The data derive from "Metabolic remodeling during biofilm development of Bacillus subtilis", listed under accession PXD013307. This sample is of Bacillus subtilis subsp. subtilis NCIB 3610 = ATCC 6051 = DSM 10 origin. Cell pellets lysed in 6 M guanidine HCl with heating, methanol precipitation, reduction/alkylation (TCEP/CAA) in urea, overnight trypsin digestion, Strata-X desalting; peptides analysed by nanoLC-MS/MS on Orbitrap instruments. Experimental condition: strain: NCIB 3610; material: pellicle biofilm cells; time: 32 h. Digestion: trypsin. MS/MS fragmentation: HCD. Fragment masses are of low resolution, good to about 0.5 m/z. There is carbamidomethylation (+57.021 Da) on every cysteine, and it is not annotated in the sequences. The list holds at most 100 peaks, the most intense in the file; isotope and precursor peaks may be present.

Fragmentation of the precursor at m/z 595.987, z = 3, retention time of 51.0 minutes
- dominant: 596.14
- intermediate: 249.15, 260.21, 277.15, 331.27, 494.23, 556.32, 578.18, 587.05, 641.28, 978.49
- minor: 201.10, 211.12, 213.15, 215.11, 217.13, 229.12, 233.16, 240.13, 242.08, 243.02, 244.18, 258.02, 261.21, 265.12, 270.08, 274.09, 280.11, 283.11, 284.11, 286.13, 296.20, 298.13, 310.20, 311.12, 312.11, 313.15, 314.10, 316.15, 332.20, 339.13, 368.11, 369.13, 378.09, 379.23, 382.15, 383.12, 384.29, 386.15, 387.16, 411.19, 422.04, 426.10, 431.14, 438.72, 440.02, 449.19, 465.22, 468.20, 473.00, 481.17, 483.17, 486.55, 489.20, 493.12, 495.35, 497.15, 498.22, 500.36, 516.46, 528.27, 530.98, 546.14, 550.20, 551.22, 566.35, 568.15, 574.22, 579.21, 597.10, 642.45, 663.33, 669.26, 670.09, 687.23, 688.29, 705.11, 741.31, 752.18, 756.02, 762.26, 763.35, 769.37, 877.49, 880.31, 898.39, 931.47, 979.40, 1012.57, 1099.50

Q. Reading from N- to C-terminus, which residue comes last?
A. K, that is, lysine.

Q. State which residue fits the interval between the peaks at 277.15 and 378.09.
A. The separation is 100.94, consistent with threonine (T) at residue mass 101.05.

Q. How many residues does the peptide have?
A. It contains 15 residues.

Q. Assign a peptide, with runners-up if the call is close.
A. LYTPVLSNEQFYALK
Posterior probability: 99%
Lower-ranked matches: none

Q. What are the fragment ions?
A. y2 260.21, y3 331.27, y4 494.23, y5 641.28, y6 769.37, y7 898.39, y9 1099.50, y9(2+) 550.20, y12(2+) 705.11, b2 277.15, b3 378.09, b5 574.22, y3-H2O 313.15, a2 249.15, y4 isotope 495.35, y5 isotope 642.45

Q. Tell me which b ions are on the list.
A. b2, b3 and b5.